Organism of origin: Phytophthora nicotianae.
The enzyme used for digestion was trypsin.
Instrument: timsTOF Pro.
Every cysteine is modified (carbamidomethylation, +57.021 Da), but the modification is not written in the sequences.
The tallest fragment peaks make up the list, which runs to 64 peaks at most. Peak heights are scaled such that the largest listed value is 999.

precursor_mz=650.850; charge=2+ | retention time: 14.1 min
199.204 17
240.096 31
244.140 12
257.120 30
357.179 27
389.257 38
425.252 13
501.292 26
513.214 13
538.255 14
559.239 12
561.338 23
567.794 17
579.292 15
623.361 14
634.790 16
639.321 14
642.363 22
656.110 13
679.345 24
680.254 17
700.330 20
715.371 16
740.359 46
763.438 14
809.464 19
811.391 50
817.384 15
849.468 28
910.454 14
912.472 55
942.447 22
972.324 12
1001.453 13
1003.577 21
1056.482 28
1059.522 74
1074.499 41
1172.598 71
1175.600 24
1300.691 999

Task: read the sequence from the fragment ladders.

For precursor m/z 650.850 and charge 2+: neutral mass 1299.685 Da.

y fragments, read from the C-terminus, starting with one water and one proton (19.018):
y(n) 538.255: +519.237 = residues not identified by this step
y(n) 639.321: +101.066 = T
y(n) 740.359: +101.038 = T
y(n) 811.391: +71.032 = A
y(n) 1059.522: +248.131 = a gap that could be F + T
y(n) 1172.598: +113.076 = L/I
Spacing between the final y ion and MH+: 128.09 = K

The b ions, taken from the N-terminus, build up from a proton (1.007):
b(n) 389.257: +388.250 = residues not identified by this step
b(n) 561.338: +172.081 = a gap that could be A + T
b(n) 763.438: +202.100 = maybe T + T
MH+ minus water minus the last b ion: 519.24 = residues not identified by this step

Between the cleavages of b 389.257 and y 1059.522, by the precursor mass: 147.08 = F
Between the cleavages of b 389.257 and y 811.391, by the precursor mass: 101.05 = T

The steps fix KLFTATT<519.237>, where a mass stands for residues that they leave open. I and L are not distinguished.

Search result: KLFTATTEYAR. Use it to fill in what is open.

EYAR accounts for the 519.237 gap (calc. 519.244).
Peptide mass: 1299.682 Da (calculated).

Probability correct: 99%
Peak identities: 389.257 is b3, 538.255 is y4, 561.338 is b5, 639.321 is y5, 740.359 is y6, 763.438 is b7, 811.391 is y7, 1059.522 is y9, 1172.598 is y10, 1300.691 is p